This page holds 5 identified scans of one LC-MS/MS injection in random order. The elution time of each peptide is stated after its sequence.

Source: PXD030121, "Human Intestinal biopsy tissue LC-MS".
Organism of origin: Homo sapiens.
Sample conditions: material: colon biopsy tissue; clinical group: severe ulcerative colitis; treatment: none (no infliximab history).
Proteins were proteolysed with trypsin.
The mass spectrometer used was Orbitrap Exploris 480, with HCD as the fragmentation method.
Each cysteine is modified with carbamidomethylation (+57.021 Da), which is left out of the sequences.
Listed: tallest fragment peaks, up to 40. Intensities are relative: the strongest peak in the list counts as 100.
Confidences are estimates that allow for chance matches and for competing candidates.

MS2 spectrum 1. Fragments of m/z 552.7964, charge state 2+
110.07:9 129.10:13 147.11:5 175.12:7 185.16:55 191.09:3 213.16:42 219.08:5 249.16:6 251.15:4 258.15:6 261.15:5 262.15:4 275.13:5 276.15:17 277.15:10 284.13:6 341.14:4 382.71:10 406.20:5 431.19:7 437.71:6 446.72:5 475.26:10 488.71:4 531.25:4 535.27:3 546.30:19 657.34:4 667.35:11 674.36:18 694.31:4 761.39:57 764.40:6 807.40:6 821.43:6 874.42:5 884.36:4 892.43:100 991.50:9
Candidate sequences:
  LVMSQANVSR - 99%
Assigned peaks:
175.12 → y1
185.16 → a2
191.09 → int. MS-CO
213.16 → b2
219.08 → int. MS
262.15 → y2
437.71 → y8-H2O++
446.72 → y8++
475.26 → y4
546.30 → y5
657.34 → y6-NH3
674.36 → y6
761.39 → y7
874.42 → y8-H2O
892.43 → y8
991.50 → y9
tR = 17.7 min

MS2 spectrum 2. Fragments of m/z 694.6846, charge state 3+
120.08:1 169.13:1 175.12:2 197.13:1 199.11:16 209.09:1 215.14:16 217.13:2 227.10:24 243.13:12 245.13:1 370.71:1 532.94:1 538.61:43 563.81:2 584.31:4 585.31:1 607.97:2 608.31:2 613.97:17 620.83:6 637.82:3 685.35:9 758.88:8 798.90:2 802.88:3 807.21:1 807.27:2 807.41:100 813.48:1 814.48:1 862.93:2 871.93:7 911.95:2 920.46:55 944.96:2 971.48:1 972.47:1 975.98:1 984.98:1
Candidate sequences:
  IEPEPFENCLLRPGSPAR - 99%
Assigned peaks:
120.08 → Imm-F
175.12 → y1
199.11 → int. EP-CO
209.09 → int. EP-H2O
215.14 → a2
217.13 → int. PF-CO
227.10 → int. EP
243.13 → b2
245.13 → int. PF
370.71 → y7++
563.81 → y10++
584.31 → y6
613.97 → y16+++
620.83 → y11++
685.35 → y12++
758.88 → y13++
798.90 → y14-NH3++
807.41 → y14++
862.93 → y15-H2O++
871.93 → y15++
911.95 → y16-NH3++
920.46 → y16++
975.98 → y17-H2O++
984.98 → y17++
tR = 54.7 min

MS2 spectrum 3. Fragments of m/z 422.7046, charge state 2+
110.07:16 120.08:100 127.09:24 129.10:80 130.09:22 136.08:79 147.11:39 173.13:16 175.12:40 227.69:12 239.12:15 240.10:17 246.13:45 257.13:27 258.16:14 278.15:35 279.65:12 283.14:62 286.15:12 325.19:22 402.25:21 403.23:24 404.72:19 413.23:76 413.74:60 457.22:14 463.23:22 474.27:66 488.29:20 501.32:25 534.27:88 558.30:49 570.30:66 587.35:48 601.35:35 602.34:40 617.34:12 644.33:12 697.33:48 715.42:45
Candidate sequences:
  FYAGQMK - 99%
Assigned peaks:
120.08 → Imm-F
129.10 → y1-H2O
130.09 → y1-NH3
136.08 → Imm-Y
147.11 → y1
257.13 → int. AGQ
278.15 → y2
283.14 → a2
463.23 → y4
534.27 → y5
tR = 14.5 min

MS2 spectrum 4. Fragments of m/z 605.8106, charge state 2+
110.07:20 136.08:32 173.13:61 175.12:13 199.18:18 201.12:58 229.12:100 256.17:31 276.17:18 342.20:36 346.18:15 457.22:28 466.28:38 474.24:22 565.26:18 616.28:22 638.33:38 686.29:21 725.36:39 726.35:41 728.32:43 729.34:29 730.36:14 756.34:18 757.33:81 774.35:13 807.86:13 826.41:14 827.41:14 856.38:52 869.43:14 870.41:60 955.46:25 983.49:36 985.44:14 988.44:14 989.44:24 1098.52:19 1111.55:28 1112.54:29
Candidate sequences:
  VGVVQYSSDTR - 99%
Assigned peaks:
136.08 → Imm-Y
175.12 → y1
256.17 → b3
276.17 → y2
565.26 → y5
728.32 → y6
856.38 → y7
955.46 → y8
1111.55 → y10
Likely also present: SLYHDISGDTSGDYRK (3+), giving b2 201.12, y3 466.28, b5 616.28, y5 638.33, y6 725.36, y7 826.41, b9 988.44
tR = 17.6 min

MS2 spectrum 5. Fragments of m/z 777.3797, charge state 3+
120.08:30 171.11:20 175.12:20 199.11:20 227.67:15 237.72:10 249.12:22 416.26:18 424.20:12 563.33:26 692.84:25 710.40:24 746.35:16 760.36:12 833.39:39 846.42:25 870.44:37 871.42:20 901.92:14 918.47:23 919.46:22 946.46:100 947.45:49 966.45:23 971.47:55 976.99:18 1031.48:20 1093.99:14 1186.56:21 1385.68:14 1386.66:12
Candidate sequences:
  VDRPYDSLPTSQTCFFQLR - 99%
Assigned peaks:
120.08 → Imm-F
171.11 → int. PT-CO
175.12 → y1
199.11 → int. PT
416.26 → y3
563.33 → y4
692.84 → y11++
710.40 → y5
746.35 → b6
833.39 → b7
870.44 → y6
918.47 → a8
946.46 → b8
971.47 → y7
1186.56 → y9
tR = 66.7 min